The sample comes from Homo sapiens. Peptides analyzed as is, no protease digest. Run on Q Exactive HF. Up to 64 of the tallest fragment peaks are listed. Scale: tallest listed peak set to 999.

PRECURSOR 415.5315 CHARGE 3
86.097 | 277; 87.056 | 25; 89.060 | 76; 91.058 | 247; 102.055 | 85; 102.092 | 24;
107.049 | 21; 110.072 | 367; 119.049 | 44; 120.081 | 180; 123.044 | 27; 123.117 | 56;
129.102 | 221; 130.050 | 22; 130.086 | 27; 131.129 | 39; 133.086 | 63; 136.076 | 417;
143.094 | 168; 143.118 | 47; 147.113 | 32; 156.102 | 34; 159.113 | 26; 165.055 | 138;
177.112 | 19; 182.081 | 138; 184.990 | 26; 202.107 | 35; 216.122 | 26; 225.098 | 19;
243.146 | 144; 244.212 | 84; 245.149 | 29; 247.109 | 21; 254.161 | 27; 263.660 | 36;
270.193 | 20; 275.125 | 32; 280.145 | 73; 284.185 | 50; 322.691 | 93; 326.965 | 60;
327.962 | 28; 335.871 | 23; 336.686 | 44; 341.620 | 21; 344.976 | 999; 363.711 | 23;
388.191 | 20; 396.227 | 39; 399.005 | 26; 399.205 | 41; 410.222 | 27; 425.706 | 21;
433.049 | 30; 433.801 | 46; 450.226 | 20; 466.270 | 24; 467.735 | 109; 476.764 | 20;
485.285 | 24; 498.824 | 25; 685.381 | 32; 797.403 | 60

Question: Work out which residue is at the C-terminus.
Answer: That is tyrosine (Y).

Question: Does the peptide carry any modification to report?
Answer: No, nothing to report.

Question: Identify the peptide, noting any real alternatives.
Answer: HHRQIFDEY
Match confidence: 0.99

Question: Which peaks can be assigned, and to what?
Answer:
182.081	y1
275.125	b2
280.145	b4++
336.686	b5++
410.222	b6++
467.735	b7++
86.097	imm. L/I
102.055	imm. E
110.072	imm. H
120.081	imm. F
136.076	imm. Y

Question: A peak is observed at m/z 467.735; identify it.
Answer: Assignment for m/z 467.735: b7++, i.e. the first 7 residues (HHRQIFD), charge 2+.

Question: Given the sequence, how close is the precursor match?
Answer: The error is -0.6 ppm, given a calculated m/z of 415.5317.

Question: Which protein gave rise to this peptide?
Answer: MOB-like protein phocein (MOB4, Q9Y3A3), residues 173 to 181.